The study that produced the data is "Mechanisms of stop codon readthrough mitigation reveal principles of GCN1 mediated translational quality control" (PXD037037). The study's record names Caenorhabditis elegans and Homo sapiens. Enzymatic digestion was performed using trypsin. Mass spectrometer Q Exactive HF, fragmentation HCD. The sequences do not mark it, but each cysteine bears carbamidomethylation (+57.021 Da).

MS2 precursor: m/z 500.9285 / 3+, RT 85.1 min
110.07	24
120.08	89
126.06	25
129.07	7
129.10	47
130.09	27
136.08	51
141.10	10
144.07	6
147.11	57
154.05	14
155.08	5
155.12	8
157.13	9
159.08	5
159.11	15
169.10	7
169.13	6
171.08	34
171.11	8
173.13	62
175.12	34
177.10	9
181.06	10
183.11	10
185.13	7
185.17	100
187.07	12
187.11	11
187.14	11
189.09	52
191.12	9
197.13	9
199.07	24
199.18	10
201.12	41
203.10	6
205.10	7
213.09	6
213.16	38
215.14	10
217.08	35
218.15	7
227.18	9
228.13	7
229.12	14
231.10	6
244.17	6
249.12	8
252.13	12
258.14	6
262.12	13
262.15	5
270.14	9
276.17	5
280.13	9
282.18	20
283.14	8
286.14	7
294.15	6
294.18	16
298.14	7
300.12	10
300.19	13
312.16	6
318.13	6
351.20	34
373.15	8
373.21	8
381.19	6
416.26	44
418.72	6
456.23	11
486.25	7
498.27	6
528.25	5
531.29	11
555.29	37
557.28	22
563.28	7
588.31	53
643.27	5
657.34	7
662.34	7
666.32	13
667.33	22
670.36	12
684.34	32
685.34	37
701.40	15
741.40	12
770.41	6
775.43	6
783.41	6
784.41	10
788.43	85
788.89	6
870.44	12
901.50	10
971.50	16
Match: SETVITEALTGHSR (confidence 99%)
Modifications: none
Bonds covered: 10 of 13
Source protein: Beclin homolog (bec-1, Q22592)
Species: Caenorhabditis elegans
Residues whose order the peaks leave open: S1-E2, V4-I5, G11-H12
Ions assigned: imm. H = 110.07 | y1 = 175.12 | a2 = 189.09 | b2-H2O = 199.07 | b2 = 217.08 | y2 = 262.15 | b3-H2O = 300.12 | b3 = 318.13 | y4 = 456.23 | y9²⁺ = 486.25 | y5 = 557.28 | y6 = 670.36 | y7 = 741.40 | y8 = 870.44 | y9 = 971.50
Another precursor seems to contribute: VLSIGDGIAR (2+, m/z 500.79): b2 = 213.16 | b3 = 300.19 | y4 = 416.26 | y5 = 531.29 | y6 = 588.31 | y7 = 701.40 | y8 = 788.43